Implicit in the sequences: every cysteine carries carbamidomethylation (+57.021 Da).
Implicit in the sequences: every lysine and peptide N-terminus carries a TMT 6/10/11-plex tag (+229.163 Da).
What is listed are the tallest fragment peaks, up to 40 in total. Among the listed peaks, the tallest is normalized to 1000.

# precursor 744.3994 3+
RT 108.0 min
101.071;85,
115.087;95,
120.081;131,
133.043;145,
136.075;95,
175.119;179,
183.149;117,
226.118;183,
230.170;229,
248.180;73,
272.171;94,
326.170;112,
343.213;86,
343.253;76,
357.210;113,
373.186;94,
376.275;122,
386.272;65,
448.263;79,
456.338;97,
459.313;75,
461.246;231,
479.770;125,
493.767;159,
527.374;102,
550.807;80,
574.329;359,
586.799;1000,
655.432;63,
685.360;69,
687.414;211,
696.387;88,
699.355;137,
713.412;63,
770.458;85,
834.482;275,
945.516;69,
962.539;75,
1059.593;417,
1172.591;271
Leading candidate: RPTEICADPQFIIGGATR
Assignment confidence: 0.99
Calculated monoisotopic mass: 2230.1731 Da
Mass error: +1.5 ppm
Bond coverage: 10 of 17
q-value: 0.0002
Residues the ladder does not order: P2-E4, I5-C6, A7-D8, G14-T17
Fragment ions: imm Q (101.07), imm F (120.08), imm C(cam) (133.04), y1+ (175.12), PQ internal (226.12), cleaved tag (230.17), b4++ (357.21), PQF internal (373.19), b1+ (386.27), y5+ (461.25), b6++ (493.77), y6+ (574.33), b8++ (586.80), y7+ (687.41), b4-NH3+ (696.39), b10++ (699.36), b4+ (713.41), y8+ (834.48), y9-NH3+ (945.52), y9+ (962.54), y10+ (1059.59), b8+ (1172.59)

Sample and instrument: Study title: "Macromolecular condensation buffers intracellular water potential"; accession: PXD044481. Species sampled: Mus musculus. Conditions of this sample: material: primary lung fibroblasts; tmt channels: control, hypoosmotic, hyperosmotic, low temperature, high temperature (duplicates) mixed in one run. Protein digestion was performed with trypsin. Fragmentation: HCD; instrument: Q Exactive.